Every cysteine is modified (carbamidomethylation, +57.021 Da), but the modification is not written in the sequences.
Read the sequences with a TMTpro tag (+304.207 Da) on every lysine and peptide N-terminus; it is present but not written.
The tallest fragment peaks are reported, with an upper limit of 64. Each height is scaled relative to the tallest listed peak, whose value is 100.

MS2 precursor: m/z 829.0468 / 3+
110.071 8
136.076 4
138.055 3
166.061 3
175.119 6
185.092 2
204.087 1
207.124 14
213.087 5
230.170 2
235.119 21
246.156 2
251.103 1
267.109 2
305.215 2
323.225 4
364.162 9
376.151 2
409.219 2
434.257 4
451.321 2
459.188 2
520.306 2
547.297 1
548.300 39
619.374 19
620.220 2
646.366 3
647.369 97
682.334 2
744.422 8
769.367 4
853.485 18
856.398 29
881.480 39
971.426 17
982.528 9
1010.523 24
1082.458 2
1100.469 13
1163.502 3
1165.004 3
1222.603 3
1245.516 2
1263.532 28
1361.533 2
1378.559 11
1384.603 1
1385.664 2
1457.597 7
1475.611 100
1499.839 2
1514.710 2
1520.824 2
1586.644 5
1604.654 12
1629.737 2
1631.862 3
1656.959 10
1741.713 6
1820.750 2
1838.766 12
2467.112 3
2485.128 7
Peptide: ENVPHEPDYEDSSCLYAR
How sure: almost certain
Other candidates: none found
Mods: only the fixed ones
Monoisotopic mass: 2484.1188 Da
Mass error: -0.1 ppm
Backbone bonds with an ion: 16 of 17
Order taken from the database: C14-L15
Ion assignments: 110.071 imm H | 136.076 imm Y | 175.119 y(1) | 185.092 internal PD-CO | 207.124 internal PH-CO | 213.087 internal PD | 235.119 internal PH | 246.156 y(2) | 267.109 internal HE | 305.215 intact tag | 364.162 internal PHE | 376.151 internal PDY | 409.219 y(3) | 434.257 b(1) | 520.306 a(2) | 548.300 b(2) | 619.374 a(3) | 620.220 internal PDYED | 647.369 b(3) | 682.334 y(5) | 744.422 b(4) | 769.367 y(6) | 853.485 a(5) | 856.398 y(7) | 881.480 b(5) | 971.426 y(8) | 982.528 a(6) | 1010.523 b(6) | 1082.458 y(9)-H2O | 1100.469 y(9) | 1222.603 b(8) | 1245.516 y(10)-H2O | 1263.532 y(10) | 1361.533 y(11)-NH3 | 1378.559 y(11) | 1385.664 b(9) | 1457.597 y(12)-H2O | 1475.611 y(12) | 1514.710 b(10) | 1586.644 y(13)-H2O | 1604.654 y(13) | 1629.737 b(11) | 1741.713 y(14) | 1820.750 y(15)-H2O | 1838.766 y(15) | 2485.128 parent

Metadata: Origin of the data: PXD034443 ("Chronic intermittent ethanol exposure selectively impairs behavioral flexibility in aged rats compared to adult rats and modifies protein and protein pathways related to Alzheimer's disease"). Organism: Rattus norvegicus. Digest: trypsin. MS instrument: Q Exactive HF.